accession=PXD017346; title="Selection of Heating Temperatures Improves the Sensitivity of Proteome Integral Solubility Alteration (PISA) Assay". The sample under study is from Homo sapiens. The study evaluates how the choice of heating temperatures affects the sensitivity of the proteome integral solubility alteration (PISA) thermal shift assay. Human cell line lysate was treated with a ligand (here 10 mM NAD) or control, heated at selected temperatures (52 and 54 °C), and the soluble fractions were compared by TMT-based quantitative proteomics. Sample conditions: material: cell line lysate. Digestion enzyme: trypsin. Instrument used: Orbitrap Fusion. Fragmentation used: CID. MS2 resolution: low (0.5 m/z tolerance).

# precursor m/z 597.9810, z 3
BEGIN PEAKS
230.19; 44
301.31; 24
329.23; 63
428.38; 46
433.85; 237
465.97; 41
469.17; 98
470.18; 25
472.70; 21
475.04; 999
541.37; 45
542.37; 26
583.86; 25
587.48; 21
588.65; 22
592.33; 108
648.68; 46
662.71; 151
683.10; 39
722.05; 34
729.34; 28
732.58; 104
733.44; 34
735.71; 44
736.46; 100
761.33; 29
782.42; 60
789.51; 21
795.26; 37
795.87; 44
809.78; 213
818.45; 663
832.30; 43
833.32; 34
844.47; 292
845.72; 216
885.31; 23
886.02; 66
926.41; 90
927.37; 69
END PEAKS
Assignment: [TMT6plex]-VVIGMDVAASEFFR + a sodium ion in place of a proton (+21.982 Da) (site open), about even
Fragment annotation: 301.31 [a1], 329.23 [b1], 428.38 [b2], 469.17 [y3], 470.18 [y3 M+1], 475.04 [y8²⁺], 541.37 [b3], 592.33 [p-H2O³⁺], 662.71 [b11²⁺], 729.34 [b5], 732.58 [y13²⁺], 761.33 [y6-NH3], 809.78 [b13²⁺], 844.47 [b6]